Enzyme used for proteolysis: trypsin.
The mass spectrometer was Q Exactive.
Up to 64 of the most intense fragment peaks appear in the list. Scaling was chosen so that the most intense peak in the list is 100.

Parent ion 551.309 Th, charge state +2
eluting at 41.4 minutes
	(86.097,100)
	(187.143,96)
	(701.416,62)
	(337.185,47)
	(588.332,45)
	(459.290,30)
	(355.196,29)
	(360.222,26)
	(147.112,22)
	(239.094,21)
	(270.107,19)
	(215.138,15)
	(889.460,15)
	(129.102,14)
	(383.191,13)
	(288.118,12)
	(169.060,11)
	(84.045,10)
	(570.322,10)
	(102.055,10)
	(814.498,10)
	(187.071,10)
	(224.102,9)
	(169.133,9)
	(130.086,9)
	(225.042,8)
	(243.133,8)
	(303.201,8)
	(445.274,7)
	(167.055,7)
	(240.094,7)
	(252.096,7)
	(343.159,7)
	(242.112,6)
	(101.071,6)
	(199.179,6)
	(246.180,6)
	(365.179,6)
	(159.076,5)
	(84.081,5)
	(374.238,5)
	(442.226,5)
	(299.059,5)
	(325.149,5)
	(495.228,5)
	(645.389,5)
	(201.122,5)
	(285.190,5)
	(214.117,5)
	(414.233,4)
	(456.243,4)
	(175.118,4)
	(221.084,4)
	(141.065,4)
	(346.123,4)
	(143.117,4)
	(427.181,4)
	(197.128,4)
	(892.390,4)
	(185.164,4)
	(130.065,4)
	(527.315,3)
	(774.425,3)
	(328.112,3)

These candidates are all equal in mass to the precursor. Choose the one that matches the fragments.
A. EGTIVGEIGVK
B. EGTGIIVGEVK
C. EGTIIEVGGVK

C, peptide EGTIIEVGGVK.

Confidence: 99%
Fragment annotation: imm. E-H2O 84.045; imm. K-NH3 84.081; imm. L/I 86.097; a1 102.055; y1-H2O 129.102; y1-NH3 130.086; y1 147.112; a2 159.076; b2-H2O 169.060; b2 187.071; internal VGG 214.117; internal IE 243.133; y2 246.180; b3-H2O 270.107; y3-H2O 285.190; b3 288.118; y3 303.201; internal EVGG 343.159; y4 360.222; b4-H2O 383.191; y5 459.290; y6-H2O 570.322; y6 588.332; y7 701.416; y8 814.498
Likely also present: TIDETVANLK [z=2] - b2 215.138; y3 374.238; y4 445.274; y6 645.389; y8 889.460